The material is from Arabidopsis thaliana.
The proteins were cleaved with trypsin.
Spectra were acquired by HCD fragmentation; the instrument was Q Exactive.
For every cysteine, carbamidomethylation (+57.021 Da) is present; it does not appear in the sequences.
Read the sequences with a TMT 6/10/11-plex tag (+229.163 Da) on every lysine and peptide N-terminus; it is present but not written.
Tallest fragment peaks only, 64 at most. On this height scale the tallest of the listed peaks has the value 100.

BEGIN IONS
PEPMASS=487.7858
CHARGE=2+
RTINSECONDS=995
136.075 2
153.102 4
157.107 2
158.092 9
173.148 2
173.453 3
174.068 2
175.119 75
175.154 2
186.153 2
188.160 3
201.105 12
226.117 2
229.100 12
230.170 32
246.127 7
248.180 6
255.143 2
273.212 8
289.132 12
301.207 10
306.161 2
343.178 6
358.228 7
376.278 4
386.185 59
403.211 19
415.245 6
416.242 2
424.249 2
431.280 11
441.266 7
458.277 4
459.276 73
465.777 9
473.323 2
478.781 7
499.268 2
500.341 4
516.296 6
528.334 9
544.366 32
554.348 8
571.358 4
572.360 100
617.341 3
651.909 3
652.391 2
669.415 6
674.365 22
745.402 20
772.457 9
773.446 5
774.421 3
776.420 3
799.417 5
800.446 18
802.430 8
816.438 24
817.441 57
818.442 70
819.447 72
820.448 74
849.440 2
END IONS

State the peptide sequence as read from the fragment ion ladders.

The 2+ precursor ion, m/z 487.7858, has neutral mass 973.557 Da.

y fragments, read from the C-terminus, starting with one water and one proton (19.018):
y1 175.119: +156.101 = R
y2 306.161: +131.042 = M
y3 403.211: +97.050 = P
y4 516.296: +113.085 = L/I
y5 617.341: +101.045 = T
y6 674.365: +57.024 = G
From the last y ion to the whole peptide (MH+): 300.20 = A with the terminal +229.16

b series from the N-terminal end, starting value H+ (1.007):
b1 301.207: +300.200 = A with the terminal +229.16
b2 358.228: +57.021 = G
b3 459.276: +101.048 = T
b4 572.360: +113.084 = L/I
b5 669.415: +97.055 = P
b6 800.446: +131.031 = M
Delta mass, final b ion to full peptide (MH+ minus water): 156.11 = R

Match = AGTIPMR, mass (calc.) = 973.558 Da. The mass differences alone cannot distinguish L from I.

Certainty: almost certain, 99%
Assignments: 157.11 -> y1-H2O+, 158.09 -> y1-NH3+, 175.12 -> y1+, 201.11 -> int PM-CO, 229.10 -> int PM, 230.17 -> tag ion, 273.21 -> a1+, 289.13 -> y2-NH3+, 301.21 -> b1+, 306.16 -> y2+, 358.23 -> b2+, 386.19 -> y3-NH3+, 403.21 -> y3+, 431.28 -> a3+, 441.27 -> b3-H2O+, 459.28 -> b3+, 478.78 -> precursor-H2O++, 499.27 -> y4-NH3+, 516.30 -> y4+, 544.37 -> a4+, 554.35 -> b4-H2O+, 572.36 -> b4+, 617.34 -> y5+, 669.42 -> b5+, 674.37 -> y6+, 772.46 -> a6+, 800.45 -> b6+